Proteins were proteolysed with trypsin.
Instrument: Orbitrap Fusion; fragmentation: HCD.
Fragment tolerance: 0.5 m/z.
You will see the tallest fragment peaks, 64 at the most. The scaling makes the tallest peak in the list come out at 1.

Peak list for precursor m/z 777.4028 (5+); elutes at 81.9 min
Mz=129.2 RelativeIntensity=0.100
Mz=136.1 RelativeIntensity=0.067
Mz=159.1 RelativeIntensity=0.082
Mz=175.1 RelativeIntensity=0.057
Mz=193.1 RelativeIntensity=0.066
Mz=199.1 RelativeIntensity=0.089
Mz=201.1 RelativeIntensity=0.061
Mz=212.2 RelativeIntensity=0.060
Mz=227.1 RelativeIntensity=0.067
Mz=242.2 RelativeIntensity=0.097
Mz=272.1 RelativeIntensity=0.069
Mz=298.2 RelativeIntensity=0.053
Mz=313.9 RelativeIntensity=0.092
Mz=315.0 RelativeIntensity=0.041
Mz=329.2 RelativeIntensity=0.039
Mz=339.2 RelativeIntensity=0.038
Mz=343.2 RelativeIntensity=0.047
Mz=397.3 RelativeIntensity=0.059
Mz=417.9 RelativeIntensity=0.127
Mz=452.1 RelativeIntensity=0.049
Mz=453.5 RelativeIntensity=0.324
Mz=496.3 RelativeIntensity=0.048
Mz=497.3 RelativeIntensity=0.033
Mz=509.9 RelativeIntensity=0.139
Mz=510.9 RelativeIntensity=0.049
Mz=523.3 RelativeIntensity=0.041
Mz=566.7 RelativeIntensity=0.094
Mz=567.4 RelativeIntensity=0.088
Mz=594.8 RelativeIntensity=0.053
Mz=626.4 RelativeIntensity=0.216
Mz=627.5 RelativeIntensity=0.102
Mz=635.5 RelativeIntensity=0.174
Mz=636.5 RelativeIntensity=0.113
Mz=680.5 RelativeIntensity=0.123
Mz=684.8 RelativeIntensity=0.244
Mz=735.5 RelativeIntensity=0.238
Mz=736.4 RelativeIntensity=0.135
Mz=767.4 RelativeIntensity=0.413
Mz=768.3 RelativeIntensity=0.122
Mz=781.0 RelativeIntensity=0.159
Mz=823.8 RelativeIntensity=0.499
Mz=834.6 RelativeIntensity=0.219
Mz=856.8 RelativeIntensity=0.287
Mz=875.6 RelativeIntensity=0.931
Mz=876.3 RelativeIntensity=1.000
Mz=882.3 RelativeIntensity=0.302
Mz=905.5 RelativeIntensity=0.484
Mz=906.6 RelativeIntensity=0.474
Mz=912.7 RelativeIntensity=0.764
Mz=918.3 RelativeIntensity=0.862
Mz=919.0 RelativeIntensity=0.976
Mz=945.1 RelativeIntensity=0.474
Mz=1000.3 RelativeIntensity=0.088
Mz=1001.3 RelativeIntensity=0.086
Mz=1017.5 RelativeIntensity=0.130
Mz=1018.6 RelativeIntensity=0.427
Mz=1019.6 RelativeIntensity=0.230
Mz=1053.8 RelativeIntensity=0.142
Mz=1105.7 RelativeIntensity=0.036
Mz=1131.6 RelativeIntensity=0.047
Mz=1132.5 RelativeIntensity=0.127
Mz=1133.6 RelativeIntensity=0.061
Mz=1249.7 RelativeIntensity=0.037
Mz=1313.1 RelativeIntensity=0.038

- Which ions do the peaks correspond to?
  * 159.1 = immonium W
* 175.1 = y1
* 193.1 = b2-H2O
* 272.1 = y2
* 313.9 = y5 2+
* 339.2 = b3
* 343.2 = y3
* 417.9 = b8 2+
* 453.5 = b9 2+
* 509.9 = y9 2+ or b10 2+
* 566.7 = y10 2+ or b11 2+
* 626.4 = y5
* 627.5 = y5 13C
* 635.5 = y11 2+
* 735.5 = b7
* 736.4 = b7 13C
* 781.0 = y21 3+
* 823.8 = y22 3+
* 834.6 = b8
* 856.8 = y23 3+
* 875.6 = y24 3+
* 905.5 = b9
* 918.3 = y25 3+ or b26 3+
* 1017.5 = y28 3+
* 1018.6 = y9
* 1019.6 = y9 13C
* 1131.6 = b11
* 1132.5 = y10
* 1133.6 = y10 13C
* 1313.1 = y24 2+

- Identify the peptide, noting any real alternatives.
  LPQPEAVVALLQGVQTDREGPTAGWHNGPHTPWAPR, probability 99%

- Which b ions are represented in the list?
  b3, b7, b8, b9 and b11.